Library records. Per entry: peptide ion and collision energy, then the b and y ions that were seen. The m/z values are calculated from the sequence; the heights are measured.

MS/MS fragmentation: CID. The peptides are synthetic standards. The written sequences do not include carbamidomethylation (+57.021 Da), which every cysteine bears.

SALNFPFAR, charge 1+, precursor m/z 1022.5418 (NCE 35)
<peaks>
386.203 (int. 122) = b4
393.224 (int. 41) = y3
490.277 (int. 999) = y4
533.272 (int. 449) = b5
630.325 (int. 102) = b6
637.346 (int. 775) = y5
751.389 (int. 265) = y6
777.393 (int. 122) = b7
848.430 (int. 285) = b8
864.473 (int. 224) = y7
935.510 (int. 122) = y8
</peaks>

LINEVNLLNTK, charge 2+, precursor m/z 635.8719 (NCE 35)
<peaks>
227.175 (int. 120) = b2
248.160 (int. 80) = y2
341.218 (int. 70) = b3
362.203 (int. 390) = y3
470.261 (int. 310) = b4
475.287 (int. 270) = y4
522.788 (int. 360) = y9^2+
569.329 (int. 360) = b5
579.330 (int. 210) = y10^2+
588.372 (int. 180) = y5
683.372 (int. 80) = b6
702.414 (int. 519) = y6
796.456 (int. 120) = b7
801.483 (int. 370) = y7
909.540 (int. 260) = b8
930.525 (int. 200) = y8
1023.583 (int. 90) = b9
1044.568 (int. 999) = y9
1124.631 (int. 30) = b10
1157.652 (int. 10) = y10
</peaks>

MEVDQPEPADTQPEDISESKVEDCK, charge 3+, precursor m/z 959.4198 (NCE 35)
<peaks>
307.143 (int. 30) = y2
360.159 (int. 20) = b3
475.186 (int. 10) = b4
603.244 (int. 70) = b5
768.348 (int. 60) = y13^2+
829.340 (int. 30) = b7
865.408 (int. 10) = y7
882.901 (int. 40) = y15^2+
940.415 (int. 30) = y16^2+
1024.460 (int. 230) = y18^2+
1081.483 (int. 10) = y9
1088.981 (int. 20) = y19^2+
1137.508 (int. 999) = y20^2+
1194.567 (int. 10) = y10
1201.537 (int. 10) = y21^2+
1259.050 (int. 110) = y22^2+
1285.558 (int. 100) = b23^2+
1308.584 (int. 50) = y23^2+
1341.563 (int. 20) = b12
</peaks>

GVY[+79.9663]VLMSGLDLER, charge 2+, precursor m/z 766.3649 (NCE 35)
<peaks>
304.162 (int. 50) = y2
400.127 (int. 120) = b3
417.246 (int. 60) = y3
499.195 (int. 150) = b4
532.273 (int. 230) = y4
612.279 (int. 220) = b5
645.357 (int. 80) = y5
688.320 (int. 80) = y11^2+
702.378 (int. 370) = y6
737.854 (int. 999) = y12^2+
743.320 (int. 420) = b6
789.410 (int. 470) = y7
830.352 (int. 190) = b7
887.373 (int. 40) = b8
920.451 (int. 330) = y8
1000.457 (int. 170) = b9
1033.535 (int. 200) = y9
1115.484 (int. 60) = b10
1132.603 (int. 110) = y10
1228.568 (int. 70) = b11
1357.611 (int. 90) = b12
1375.633 (int. 20) = y11
</peaks>

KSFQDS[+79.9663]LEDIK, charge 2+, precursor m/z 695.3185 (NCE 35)
<peaks>
216.134 (int. 40) = b2
260.197 (int. 839) = y2
309.179 (int. 10) = y5^2+
363.203 (int. 40) = b3
375.224 (int. 240) = y3
443.689 (int. 10) = b7^2+
491.261 (int. 20) = b4
504.266 (int. 140) = y4
508.210 (int. 10) = b8^2+
514.221 (int. 10) = y8^2+
565.724 (int. 40) = b9^2+
587.755 (int. 40) = y9^2+
606.288 (int. 360) = b5
617.350 (int. 220) = y5
622.266 (int. 40) = b10^2+
631.271 (int. 100) = y10^2+
784.349 (int. 310) = y6
886.371 (int. 30) = b7
899.376 (int. 80) = y7
1015.413 (int. 200) = b8
1130.440 (int. 999) = b9
1174.503 (int. 150) = y9
1243.524 (int. 280) = b10
1261.535 (int. 160) = y10
</peaks>

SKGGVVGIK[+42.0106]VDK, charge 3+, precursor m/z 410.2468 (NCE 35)
<peaks>
147.113 (int. 100) = y1
181.108 (int. 10) = y3^2+
215.126 (int. 30) = b5^2+
216.134 (int. 70) = b2
262.140 (int. 220) = y2
264.661 (int. 350) = b6^2+
266.160 (int. 90) = y4^2+
273.156 (int. 10) = b3
293.171 (int. 90) = b7^2+
322.703 (int. 200) = y5^2+
330.177 (int. 20) = b4
349.713 (int. 320) = b8^2+
351.213 (int. 759) = y6^2+
361.208 (int. 300) = y3
400.747 (int. 999) = y7^2+
429.246 (int. 400) = b5
434.766 (int. 260) = b9^2+
450.282 (int. 30) = y8^2+
484.300 (int. 280) = b10^2+
507.303 (int. 90) = y10^2+
528.314 (int. 500) = b6
531.314 (int. 509) = y4
541.814 (int. 310) = b11^2+
571.351 (int. 20) = y11^2+
585.336 (int. 180) = b7
644.398 (int. 120) = y5
698.420 (int. 40) = b8
701.419 (int. 629) = y6
868.525 (int. 20) = b9
</peaks>

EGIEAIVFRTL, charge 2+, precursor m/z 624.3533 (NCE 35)
<peaks>
233.150 (int. 96) = y2
300.155 (int. 41) = b3
389.251 (int. 150) = y3
429.198 (int. 41) = b4
474.779 (int. 27) = y8^2+
500.235 (int. 96) = b5
508.282 (int. 178) = b9^2+
531.321 (int. 27) = y9^2+
536.319 (int. 493) = y4
558.806 (int. 999) = b10^2+
613.319 (int. 137) = b6
635.388 (int. 410) = y5
712.388 (int. 150) = b7
748.472 (int. 233) = y6
819.509 (int. 123) = y7
859.456 (int. 96) = b8
948.551 (int. 110) = y8
1015.557 (int. 274) = b9
1116.605 (int. 274) = b10
</peaks>

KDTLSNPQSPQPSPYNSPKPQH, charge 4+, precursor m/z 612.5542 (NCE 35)
<peaks>
378.698 (int. 11) = b7^2+
417.875 (int. 56) = y11^3+
442.727 (int. 45) = b8^2+
458.261 (int. 22) = b4
486.243 (int. 202) = b9^2+
521.923 (int. 180) = y14^3+
534.267 (int. 22) = y9^2+
534.770 (int. 22) = b10^2+
545.293 (int. 22) = b5
577.783 (int. 11) = y10^2+
596.960 (int. 337) = y16^3+
598.799 (int. 67) = b11^2+
626.309 (int. 303) = y11^2+
634.975 (int. 34) = y17^3+
659.336 (int. 123) = b6
663.985 (int. 22) = y18^3+
690.841 (int. 11) = b13^2+
739.368 (int. 999) = b14^2+
773.705 (int. 11) = y21^3+
782.381 (int. 269) = y14^2+
884.447 (int. 56) = b8
971.479 (int. 202) = b9
</peaks>

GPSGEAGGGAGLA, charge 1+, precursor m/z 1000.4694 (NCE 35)
<peaks>
428.178 (int. 30) = b5
499.215 (int. 76) = b6
502.262 (int. 61) = y7
556.236 (int. 76) = b7
573.299 (int. 121) = y8
613.258 (int. 91) = b8
670.279 (int. 151) = b9
702.342 (int. 15) = y9
741.316 (int. 227) = b10
759.363 (int. 91) = y10
798.338 (int. 151) = b11
846.395 (int. 45) = y11
911.422 (int. 999) = b12
943.448 (int. 30) = y12
</peaks>

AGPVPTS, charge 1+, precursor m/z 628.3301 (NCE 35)
<peaks>
207.098 (int. 20) = y2
226.119 (int. 40) = b3
304.150 (int. 999) = y3
325.187 (int. 230) = b4
422.240 (int. 50) = b5
500.271 (int. 130) = y5
523.287 (int. 160) = b6
557.293 (int. 10) = y6
</peaks>